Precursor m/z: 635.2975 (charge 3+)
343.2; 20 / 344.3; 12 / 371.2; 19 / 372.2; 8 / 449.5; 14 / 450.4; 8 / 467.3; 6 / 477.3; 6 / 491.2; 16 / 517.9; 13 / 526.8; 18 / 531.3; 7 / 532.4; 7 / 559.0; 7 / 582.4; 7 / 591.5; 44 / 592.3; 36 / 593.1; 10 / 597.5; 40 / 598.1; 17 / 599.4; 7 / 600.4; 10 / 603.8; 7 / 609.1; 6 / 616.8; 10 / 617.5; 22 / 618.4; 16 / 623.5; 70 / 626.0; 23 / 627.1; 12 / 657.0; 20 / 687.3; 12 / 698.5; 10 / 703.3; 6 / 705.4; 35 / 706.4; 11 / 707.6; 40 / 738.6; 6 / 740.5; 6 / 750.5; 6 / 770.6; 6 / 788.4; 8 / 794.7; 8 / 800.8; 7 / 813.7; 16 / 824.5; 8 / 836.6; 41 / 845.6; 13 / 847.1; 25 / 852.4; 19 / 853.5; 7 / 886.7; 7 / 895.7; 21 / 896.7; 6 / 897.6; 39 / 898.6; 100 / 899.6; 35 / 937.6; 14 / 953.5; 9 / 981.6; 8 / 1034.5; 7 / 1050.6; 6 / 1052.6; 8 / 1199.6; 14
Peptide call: LTATDGQTYTFITDNDK
Confidence in the match: fairly confident
Elemental formula: C82H126N20O32
Theoretical neutral mass: 1902.8847 Da
Precursor mass error: -7.4 ppm
Explained intensity: 36%
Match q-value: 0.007
Peak annotations: 591.5 -> b11-H2O++, 707.6 -> b13++, 592.3 -> y5+, 705.4 -> y6+, 657.0 -> b12++, 852.4 -> y7+, 526.8 -> b10++, 491.2 -> y4+, 1199.6 -> b11+, 517.9 -> b10-H2O++, 845.6 -> y15++, 687.3 -> b7+, 706.4 -> y6+ 13C, 600.4 -> b11++ or y10-H2O++, 593.1 -> y5+ 13C, 698.5 -> b13-H2O++, 953.5 -> y8+, 1052.6 -> b10+, 788.4 -> b8+, 853.5 -> y7+ 13C, 559.0 -> y9++, 1034.5 -> b10-H2O+, 531.3 -> a6+, 467.3 -> b9-H2O++, 750.5 -> y13-H2O++, 477.3 -> y8++

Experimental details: Recorded for this sample: run type: fraction series; organism: Methanosaeta and Candidatus Velamenicoccus archaeovorus (enrichment culture); material: cells; medium: methanogenic medium with limonene as carbon source; extract: 10 000 S pellet (10kS cells); fraction: gel slice 01. Digest: trypsin. Data were collected with CID fragmentation on LTQ Orbitrap Velos. The fragment scans are low resolution (about ±0.5 m/z).